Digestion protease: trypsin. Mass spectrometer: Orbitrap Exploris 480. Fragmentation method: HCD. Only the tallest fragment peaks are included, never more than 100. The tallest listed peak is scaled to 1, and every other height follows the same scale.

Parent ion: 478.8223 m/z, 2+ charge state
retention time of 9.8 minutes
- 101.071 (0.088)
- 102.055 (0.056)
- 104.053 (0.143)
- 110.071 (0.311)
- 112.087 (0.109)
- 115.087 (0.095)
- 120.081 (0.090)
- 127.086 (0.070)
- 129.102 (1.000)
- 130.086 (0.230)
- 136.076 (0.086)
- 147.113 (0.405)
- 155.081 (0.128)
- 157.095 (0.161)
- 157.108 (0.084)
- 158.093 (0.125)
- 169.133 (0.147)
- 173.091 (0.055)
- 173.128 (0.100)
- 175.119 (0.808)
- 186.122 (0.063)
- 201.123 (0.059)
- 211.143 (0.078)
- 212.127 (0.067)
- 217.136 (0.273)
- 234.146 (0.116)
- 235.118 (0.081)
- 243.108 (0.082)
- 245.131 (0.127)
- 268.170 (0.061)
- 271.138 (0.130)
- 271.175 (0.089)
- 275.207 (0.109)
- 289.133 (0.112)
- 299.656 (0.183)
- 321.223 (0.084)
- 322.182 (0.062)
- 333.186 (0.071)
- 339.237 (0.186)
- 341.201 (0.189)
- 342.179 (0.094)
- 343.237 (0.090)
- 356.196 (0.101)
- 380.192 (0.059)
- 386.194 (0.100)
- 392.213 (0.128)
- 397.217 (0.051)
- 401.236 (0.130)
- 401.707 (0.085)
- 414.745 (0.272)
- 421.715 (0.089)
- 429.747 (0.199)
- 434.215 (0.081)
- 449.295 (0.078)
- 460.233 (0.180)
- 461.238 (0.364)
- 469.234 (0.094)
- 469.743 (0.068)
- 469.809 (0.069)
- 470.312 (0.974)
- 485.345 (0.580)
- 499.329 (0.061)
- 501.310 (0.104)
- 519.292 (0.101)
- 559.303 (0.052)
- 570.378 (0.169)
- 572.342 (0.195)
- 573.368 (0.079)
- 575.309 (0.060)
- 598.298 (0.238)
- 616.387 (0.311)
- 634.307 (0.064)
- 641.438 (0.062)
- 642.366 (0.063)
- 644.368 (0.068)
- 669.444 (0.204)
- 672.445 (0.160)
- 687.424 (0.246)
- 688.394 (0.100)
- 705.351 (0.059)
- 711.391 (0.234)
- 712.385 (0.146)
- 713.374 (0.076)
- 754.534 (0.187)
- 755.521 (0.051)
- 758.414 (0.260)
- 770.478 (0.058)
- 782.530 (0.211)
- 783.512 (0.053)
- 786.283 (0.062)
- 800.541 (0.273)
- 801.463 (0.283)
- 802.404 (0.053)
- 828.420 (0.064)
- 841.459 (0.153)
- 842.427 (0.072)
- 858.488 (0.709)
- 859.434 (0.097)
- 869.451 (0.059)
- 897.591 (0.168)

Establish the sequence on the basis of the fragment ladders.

The precursor ion (m/z 478.8223, charge 2+) has a neutral mass of 955.630 Da.

Stepping through the y ions from the C-terminus, beginning from water plus a proton (19.018):
y1 175.119: +156.101 = R
y(n) 573.368: +398.249 = a gap of unknown composition
y(n) 672.445: +99.077 = V
y(n) 800.541: +128.096 = K
Going from the last y ion to the whole peptide (MH+): 156.10 = R

With a proton (1.007) as the starting point, the b ladder from the N-terminus reads:
b(n) 570.378: +569.371 = a gap of unknown composition
b(n) 669.444: +99.066 = V
b(n) 782.530: +113.086 = L/I
From the last b ion to the whole peptide (MH+ - H2O): 156.10 = R

Across the two ladders, b 570.378 to the complement of y 573.368: 186.10 = possibly S + V (order not shown)

Together the steps give RKV<gap 186.10>VLR, with each open stretch written as its mass. L stands for leucine or isoleucine, which have the same mass.

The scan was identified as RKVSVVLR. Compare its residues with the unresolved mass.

SV weighs 186.100, for the gap of 186.10.
Total: 955.629 Da calculated, 955.630 Da from the precursor.

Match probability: 99%
Fragment ions: immonium R-NH3 112.09, y1-H2O 157.11, y1-NH3 158.09, y1 175.12, y2-NH3 271.18, precursor-NH3(2+) 470.31, b5 570.38, y5 573.37, b6 669.44, y6 672.45, a7 754.53, b7 782.53, y7-NH3 783.51, y7 800.54